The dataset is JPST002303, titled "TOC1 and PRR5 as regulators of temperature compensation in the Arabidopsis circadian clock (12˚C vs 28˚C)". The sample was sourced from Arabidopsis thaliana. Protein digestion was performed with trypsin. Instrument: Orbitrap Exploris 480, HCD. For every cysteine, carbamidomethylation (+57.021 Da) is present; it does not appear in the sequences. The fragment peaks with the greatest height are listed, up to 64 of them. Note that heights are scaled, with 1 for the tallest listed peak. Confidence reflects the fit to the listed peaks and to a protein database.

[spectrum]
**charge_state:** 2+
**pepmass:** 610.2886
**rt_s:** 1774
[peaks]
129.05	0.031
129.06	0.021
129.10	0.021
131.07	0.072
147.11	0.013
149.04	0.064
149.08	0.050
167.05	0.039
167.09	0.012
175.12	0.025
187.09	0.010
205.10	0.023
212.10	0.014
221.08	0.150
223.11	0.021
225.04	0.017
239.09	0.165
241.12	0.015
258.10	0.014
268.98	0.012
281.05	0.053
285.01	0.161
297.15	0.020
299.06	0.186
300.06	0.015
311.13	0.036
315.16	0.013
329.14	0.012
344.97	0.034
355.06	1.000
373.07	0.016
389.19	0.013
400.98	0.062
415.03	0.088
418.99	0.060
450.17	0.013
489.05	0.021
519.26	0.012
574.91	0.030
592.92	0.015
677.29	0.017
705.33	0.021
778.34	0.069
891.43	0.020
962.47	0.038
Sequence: EQAITNLCDR
Chance of being right: 0.90
Also possible: -
Formula: C48H82N16O19S; Theoretical neutral mass: 1218.5663 Da; Error: -3.0 ppm; Matched intensity: 9%; Bonds covered: 6 of 9; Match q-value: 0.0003; Observed mass: 1218.563 Da; Order not fixed by the main ion series: E1-Q2, N6-L7, C8-D9
Matched peaks: 175.12 = y1; 450.17 = y3; 677.29 = y5; 778.34 = y6; 891.43 = y7; 962.47 = y8; 258.10 = b2; 329.14 = b3; 311.13 = b3-18